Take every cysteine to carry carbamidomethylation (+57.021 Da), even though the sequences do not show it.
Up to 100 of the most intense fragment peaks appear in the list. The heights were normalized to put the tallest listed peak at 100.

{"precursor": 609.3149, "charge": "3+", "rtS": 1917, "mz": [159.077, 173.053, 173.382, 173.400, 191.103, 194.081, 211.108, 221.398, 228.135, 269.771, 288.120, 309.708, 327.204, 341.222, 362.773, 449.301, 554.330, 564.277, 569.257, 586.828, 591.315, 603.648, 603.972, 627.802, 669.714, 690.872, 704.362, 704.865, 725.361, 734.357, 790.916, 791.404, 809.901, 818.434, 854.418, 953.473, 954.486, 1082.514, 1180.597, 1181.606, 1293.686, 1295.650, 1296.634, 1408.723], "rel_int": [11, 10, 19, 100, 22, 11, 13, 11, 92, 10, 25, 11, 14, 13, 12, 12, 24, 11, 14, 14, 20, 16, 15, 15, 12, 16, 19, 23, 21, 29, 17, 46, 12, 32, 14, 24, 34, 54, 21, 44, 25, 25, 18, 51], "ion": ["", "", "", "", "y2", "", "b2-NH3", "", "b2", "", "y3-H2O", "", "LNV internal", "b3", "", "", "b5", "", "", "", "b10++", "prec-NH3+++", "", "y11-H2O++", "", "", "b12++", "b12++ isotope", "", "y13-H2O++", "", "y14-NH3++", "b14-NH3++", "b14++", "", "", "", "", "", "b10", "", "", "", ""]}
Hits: {"VQLNVEEVRNPELDAT": 0.85}
Molecular formula: C77H128N22O29; Precursor mass error: +0.6 ppm; Bond coverage: 6 of 15; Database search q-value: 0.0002; Source protein: Small ribosomal subunit protein uS3 (rpsC, A0A0D8FWT4); Location: 99-114; Species: Ferrimicrobium acidiphilum; Observed mass: 1824.923 Da; Peptide ends: one end was not made by the enzyme

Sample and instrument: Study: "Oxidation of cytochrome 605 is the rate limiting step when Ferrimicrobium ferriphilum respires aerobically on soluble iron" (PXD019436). The sample under study is from Ferrimicrobium acidiphilum DSM 19497. Sample conditions: run type: fraction series; strain: DSM 19497; material: cells; fraction: basic reverse phase fraction 06. The protease used was trypsin. How were the spectra acquired? On Orbitrap Fusion, using HCD.